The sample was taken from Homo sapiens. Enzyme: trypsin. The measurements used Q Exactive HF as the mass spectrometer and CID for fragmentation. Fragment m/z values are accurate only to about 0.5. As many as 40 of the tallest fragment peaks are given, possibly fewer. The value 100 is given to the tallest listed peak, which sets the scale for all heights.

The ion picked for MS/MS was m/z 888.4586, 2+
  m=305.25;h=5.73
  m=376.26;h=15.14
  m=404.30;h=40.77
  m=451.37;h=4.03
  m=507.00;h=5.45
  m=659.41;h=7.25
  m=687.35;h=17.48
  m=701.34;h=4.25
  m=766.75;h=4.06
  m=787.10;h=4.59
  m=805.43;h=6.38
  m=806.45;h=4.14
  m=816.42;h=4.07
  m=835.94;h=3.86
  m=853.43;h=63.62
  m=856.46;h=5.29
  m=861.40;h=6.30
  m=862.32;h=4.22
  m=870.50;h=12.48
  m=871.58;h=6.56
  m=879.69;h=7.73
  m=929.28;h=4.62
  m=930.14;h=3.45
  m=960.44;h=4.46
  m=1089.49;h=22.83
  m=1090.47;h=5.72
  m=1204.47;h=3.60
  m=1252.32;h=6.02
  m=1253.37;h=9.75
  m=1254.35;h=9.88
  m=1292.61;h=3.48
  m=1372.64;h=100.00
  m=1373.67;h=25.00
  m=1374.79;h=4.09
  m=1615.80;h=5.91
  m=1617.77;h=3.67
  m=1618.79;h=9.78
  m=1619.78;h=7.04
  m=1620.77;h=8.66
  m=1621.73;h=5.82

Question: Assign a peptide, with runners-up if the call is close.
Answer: [+304.2071]-VPADEVC[+57.0215]GC[+57.0215]PLVR
Posterior probability: 99%

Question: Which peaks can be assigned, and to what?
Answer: y(6)+ 701.34, y(7)+ 861.40, y(8)+ 960.44, y(9)+ 1089.49, y(10)+ 1204.47, y(12)+ 1372.64, b(1)+ 404.30, b(4)+ 687.35, b(5)+ 816.42, b(9)+ 1292.61, a(1)+ 376.26, a(4)+ 659.41, precursor-H2O++ 879.69, y(7)+ isotope 862.32, y(9)+ isotope 1090.47, y(12)+ isotope 1373.67

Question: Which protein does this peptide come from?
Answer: CXXC-type zinc finger protein 1 (CXXC1, Q9P0U4), residues 558 to 570.

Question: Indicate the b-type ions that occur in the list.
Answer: b1, b4, b5 and b9.

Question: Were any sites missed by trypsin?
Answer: None were missed.

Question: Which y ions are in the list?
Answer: y6, y7, y8, y9, y10 and y12.